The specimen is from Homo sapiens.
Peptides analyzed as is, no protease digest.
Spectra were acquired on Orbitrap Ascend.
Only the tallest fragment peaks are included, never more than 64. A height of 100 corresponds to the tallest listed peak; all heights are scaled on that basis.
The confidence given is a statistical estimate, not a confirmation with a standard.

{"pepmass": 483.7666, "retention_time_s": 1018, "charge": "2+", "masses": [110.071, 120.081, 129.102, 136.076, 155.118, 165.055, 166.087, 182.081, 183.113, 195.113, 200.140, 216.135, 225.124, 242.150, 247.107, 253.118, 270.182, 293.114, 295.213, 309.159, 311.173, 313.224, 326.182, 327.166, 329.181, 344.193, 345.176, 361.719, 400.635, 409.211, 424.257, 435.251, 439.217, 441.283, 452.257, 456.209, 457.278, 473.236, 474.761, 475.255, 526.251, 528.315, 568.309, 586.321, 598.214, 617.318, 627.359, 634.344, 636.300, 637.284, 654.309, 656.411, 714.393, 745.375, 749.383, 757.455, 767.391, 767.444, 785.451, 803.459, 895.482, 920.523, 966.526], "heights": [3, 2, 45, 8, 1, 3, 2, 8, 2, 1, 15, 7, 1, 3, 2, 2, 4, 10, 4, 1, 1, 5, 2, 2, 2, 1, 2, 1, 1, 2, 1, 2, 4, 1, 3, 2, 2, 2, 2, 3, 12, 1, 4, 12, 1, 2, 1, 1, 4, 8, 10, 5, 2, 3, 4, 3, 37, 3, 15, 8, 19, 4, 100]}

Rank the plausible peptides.
AKLQSKEY
Reliability: firm

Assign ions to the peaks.
136.076 [immonium Y], 182.081 [y1], 183.113 [b2-NH3], 200.140 [b2], 216.135 [int. SK], 242.150 [int. LQ], 293.114 [y2-H2O], 295.213 [b3-H2O], 311.173 [int. LQS-H2O], 313.224 [b3], 326.182 [int. QSK-H2O], 327.166 [int. SKE-H2O], 329.181 [int. LQS], 344.193 [int. QSK], 345.176 [int. SKE], 424.257 [b4-NH3], 439.217 [y3], 441.283 [b4], 457.278 [int. KLQS], 473.236 [int. QSKE], 474.761 [p-H2O²⁺], 475.255 [p-NH3²⁺], 526.251 [y4], 528.315 [b5], 636.300 [y5-H2O], 637.284 [y5-NH3], 654.309 [y5], 656.411 [b6], 749.383 [y6-H2O], 757.455 [a7], 767.391 [y6], 767.444 [b7-H2O], 785.451 [b7], 895.482 [y7], 966.526 [p]

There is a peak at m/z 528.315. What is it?
The peak at m/z 528.315 is assigned to b5, which represents the first 5 residues (AKLQS), charge 1+.